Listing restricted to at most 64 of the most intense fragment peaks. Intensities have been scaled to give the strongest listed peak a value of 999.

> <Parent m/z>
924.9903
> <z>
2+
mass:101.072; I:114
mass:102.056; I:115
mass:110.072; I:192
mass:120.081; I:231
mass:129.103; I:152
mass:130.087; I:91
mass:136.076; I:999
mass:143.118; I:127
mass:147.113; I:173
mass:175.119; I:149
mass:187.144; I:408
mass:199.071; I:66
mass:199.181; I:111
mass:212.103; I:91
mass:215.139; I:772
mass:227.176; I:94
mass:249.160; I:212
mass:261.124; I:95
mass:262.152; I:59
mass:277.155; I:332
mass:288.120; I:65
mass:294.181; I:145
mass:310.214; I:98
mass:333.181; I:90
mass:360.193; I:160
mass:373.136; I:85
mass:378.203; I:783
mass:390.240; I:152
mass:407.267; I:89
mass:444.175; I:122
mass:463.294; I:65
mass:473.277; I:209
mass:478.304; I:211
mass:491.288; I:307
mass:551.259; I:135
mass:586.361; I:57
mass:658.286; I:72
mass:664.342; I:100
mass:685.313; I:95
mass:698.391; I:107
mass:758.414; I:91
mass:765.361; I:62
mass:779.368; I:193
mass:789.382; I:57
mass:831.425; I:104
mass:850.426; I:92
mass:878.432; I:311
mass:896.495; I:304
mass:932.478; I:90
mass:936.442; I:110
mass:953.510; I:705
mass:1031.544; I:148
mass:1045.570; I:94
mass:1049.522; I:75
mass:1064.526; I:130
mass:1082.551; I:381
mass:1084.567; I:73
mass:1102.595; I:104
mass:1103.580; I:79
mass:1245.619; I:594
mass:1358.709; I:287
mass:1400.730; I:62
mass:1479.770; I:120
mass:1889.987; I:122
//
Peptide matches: {"TLYLLYEGPTGYALFK": "99%"}
Mods: none; Monoisotopic mass: 1847.9709 Da; Precursor mass error: -2.6 ppm; Matched intensity: 66%; Backbone bonds with an ion: 11 of 15; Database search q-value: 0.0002; Source protein: Nucleolar protein 56 (Tb08.10J17.600, Q580Z5); Location: 4-19; Order not shown by the fragments: T1-L2, E7-G8, P9-T10, G11-Y12
Annotation: 147.113: y1; 294.181: y2; 407.267: y3; 478.304: y4; 698.391: y6; 896.495: y8; 1082.551: y10; 1245.619: y11; 1358.709: y12; 215.139: b2; 378.203: b3; 491.288: b4; 953.510: b8; 129.103: y1-H2O; 130.087: y1-NH3; 277.155: y2-NH3; 390.240: y3-NH3; 360.193: b3-H2O; 473.277: b4-H2O; 586.361: b5-H2O; 187.144: a2; 463.294: a4; 199.181: int LL-CO; 227.176: int LL; 102.056: Imm-E; 120.081: Imm-F; 136.076: Imm-Y

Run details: Sample species: Trypanosoma brucei. Sample details: material: cells; time: bloodstream form. For digestion, trypsin was used. Instrument for these spectra: Q Exactive. Peaks come from MaxQuant's processed lists, in which most multiply charged fragments are given as 1+.